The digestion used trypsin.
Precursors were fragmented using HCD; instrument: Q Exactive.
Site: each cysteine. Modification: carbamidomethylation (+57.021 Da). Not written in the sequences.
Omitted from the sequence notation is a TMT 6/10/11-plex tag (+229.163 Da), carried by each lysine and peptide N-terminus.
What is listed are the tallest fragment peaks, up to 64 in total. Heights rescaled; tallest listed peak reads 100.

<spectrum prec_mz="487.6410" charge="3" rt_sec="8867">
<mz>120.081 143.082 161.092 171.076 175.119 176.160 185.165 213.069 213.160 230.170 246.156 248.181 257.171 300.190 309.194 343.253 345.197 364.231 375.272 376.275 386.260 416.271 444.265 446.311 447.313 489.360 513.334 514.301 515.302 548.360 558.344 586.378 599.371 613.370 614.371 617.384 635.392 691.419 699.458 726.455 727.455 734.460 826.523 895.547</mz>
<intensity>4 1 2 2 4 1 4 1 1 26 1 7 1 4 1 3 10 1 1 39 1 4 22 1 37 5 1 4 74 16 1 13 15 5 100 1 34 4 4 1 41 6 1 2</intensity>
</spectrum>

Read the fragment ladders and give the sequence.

Charge 3+ and m/z 487.6410 put the neutral mass of the precursor at 1459.901 Da.

Reading the y ions from the C-terminus, with water plus a proton (19.018) as the start:
y1 376.275: +357.257 = K(+229.16)
y2 447.313: +71.038 = A
y3 548.360: +101.047 = T
y4 635.392: +87.032 = S
y5 734.460: +99.068 = V
Gap between the last y ion and the whole peptide (MH+): 726.45 = an unread stretch

We read the b series from the N-terminus, starting from a proton (1.007):
b1 345.197: +344.190 = D with the terminal +229.16
b2 444.265: +99.068 = V
b3 515.302: +71.037 = A
b4 614.371: +99.069 = V
b5 727.455: +113.084 = L/I
b6 826.523: +99.068 = V

Matched peptide: DVAVLVSTAK. Calculated mass: 1459.902 Da. Note that the steps do not separate L from I.

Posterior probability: 99%
Peak assignments: 185.165 -> int VL-CO; 213.160 -> int VL; 230.170 -> cleaved tag; 300.190 -> int LVS; 309.194 -> y4-H2O^2; 345.197 -> b1; 376.275 -> y1; 416.271 -> a2; 444.265 -> b2; 447.313 -> y2; 515.302 -> b3; 548.360 -> y3; 586.378 -> a4; 614.371 -> b4; 617.384 -> y4-H2O; 635.392 -> y4; 699.458 -> a5; 727.455 -> b5; 734.460 -> y5; 826.523 -> b6; 895.547 -> b7-H2O